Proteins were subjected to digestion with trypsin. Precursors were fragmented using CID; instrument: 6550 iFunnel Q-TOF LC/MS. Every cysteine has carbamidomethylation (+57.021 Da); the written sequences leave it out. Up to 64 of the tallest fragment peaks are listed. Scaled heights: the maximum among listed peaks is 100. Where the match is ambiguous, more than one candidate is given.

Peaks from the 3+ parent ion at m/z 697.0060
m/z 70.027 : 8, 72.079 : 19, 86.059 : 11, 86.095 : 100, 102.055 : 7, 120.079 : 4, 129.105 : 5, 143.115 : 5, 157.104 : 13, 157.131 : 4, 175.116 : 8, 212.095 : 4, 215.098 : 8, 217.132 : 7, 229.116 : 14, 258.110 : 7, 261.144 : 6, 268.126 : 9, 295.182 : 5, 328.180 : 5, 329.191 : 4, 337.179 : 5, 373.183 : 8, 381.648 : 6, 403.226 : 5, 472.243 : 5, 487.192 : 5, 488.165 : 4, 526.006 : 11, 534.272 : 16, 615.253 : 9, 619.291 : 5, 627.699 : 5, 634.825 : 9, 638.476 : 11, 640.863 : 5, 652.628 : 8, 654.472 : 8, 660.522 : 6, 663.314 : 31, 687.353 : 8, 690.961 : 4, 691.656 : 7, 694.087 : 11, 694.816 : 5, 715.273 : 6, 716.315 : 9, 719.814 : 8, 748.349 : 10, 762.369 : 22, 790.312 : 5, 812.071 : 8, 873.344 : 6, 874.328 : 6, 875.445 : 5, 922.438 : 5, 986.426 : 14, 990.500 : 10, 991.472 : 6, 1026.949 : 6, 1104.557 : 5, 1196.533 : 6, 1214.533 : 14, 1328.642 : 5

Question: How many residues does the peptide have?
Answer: 18 residues long.

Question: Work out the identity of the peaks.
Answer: y1 +R = 175.116 | y3 +EV = 403.226 | y4 +M = 534.272 | y5 +E = 663.314 | y6 +V = 762.369 | y7 +L = 875.445 | y8 +D = 990.500 | b2 +VD = 215.098 | b6 = 615.253 | b8 +EE = 873.344 | b9 +L = 986.426 | b11 +LD = 1214.533 | y6-NH3^2 = 373.183 | y11-NH3 = 1328.642 | b3-H2O = 268.126 | b11-H2O = 1196.533 | int(LD) = 229.116 | imm. V = 72.079 | imm. L/I = 86.095 | imm. E = 102.055

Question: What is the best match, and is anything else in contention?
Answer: VDAVDDEELLDLVEMEVR - 0.99

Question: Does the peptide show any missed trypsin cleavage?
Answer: Zero.

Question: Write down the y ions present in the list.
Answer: y1, y3, y4, y5, y6, y7 and y8.

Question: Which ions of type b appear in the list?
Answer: b2, b6, b8, b9 and b11.

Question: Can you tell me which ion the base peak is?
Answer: Ion: imm. L/I. m/z: 86.095. Corresponds to the immonium ion of leucine or isoleucine.